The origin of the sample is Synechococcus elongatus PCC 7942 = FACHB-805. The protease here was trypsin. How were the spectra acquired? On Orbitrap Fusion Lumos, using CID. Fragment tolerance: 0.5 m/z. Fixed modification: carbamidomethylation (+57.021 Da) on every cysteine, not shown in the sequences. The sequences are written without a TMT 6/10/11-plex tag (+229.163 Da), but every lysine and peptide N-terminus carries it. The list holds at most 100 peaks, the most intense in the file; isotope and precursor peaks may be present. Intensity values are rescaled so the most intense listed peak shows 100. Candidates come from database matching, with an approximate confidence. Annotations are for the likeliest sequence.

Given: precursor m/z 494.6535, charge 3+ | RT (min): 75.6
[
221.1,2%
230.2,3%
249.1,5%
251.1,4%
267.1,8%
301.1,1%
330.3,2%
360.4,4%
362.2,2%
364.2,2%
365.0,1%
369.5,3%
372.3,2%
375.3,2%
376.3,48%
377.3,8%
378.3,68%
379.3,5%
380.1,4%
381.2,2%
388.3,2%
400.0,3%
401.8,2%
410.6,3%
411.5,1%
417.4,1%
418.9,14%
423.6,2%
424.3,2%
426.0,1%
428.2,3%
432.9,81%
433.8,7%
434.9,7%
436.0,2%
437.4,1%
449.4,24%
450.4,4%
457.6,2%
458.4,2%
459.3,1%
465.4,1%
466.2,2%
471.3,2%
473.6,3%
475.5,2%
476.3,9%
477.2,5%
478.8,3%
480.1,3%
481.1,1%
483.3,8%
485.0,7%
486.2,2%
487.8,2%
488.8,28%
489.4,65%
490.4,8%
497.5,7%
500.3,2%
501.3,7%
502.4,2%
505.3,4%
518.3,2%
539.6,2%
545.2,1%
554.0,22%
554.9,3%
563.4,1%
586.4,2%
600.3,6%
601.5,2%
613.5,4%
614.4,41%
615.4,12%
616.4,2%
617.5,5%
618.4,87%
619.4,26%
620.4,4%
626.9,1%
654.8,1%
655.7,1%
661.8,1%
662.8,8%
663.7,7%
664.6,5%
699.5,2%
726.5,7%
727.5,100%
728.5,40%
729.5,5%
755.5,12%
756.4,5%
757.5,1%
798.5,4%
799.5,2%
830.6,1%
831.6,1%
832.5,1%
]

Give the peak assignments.
376.3: y1 +K, 489.4: y2 +L, 618.4: y3 +E, 755.5: y4 +H, 378.3: y4^2+, 501.3: b3 +ASL, 614.4: b4 +L, 727.5: b5 +L, 432.9: b6^2+ +H, 554.0: b8^2+ +EL, 483.3: b3-18, 377.3: y1 iso1, 490.4: y2 iso1, 502.4: b3 iso1, 615.4: b4 iso1, 619.4: y3 iso1, 728.5: b5 iso1, 756.4: y4 iso1

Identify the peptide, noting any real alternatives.
1. ASLLLHELK [very strong, 99%]

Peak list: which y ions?
y1, y2, y3 and y4.

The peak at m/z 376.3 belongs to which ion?
For m/z 376.3, the assignment is y1: the last residue (K), charge 1+.

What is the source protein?
Cell division protein Ftn2 (Synpcc7942_1943, Q93AK0), residues 292 to 300.

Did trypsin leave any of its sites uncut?
There are none.